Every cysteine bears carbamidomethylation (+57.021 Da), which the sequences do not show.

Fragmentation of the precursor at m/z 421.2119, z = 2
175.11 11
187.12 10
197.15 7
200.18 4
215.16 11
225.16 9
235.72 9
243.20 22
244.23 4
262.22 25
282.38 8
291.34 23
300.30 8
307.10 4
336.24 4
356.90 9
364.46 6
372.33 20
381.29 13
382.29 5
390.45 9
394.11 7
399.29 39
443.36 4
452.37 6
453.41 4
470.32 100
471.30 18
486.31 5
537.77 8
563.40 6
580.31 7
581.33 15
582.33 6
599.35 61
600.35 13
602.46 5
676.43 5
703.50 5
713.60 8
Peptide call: [Formyl]-TIEAHSR 0.80; T[Formyl]IEAHSR 0.10
The fragments leave the site open.
Measured neutral mass: 840.409 Da
Fragment assignments for the first candidate: 470.32 y4; 599.35 y5; 399.29 y3; 262.22 y2; 243.20 b2; 372.33 b3; 471.30 y4 13C; 581.33 y5-H2O; 600.35 y5 13C; 381.29 y3-H2O; 215.16 a2; 175.11 y1; 225.16 b2-H2O; 356.90 y6(2+); 235.72 y4(2+); 300.30 y5(2+); 580.31 b5; 452.37 y4-H2O; 443.36 b4

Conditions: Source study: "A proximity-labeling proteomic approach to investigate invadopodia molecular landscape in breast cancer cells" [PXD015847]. Source organism: Homo sapiens. Sample details: strain: MDA-MB-231; material: cells; extract: avidin pulldown of biotinylated proteins. The proteins were cleaved with trypsin. Data were collected on LTQ Orbitrap Velos. Fragment m/z values are accurate only to about 0.5.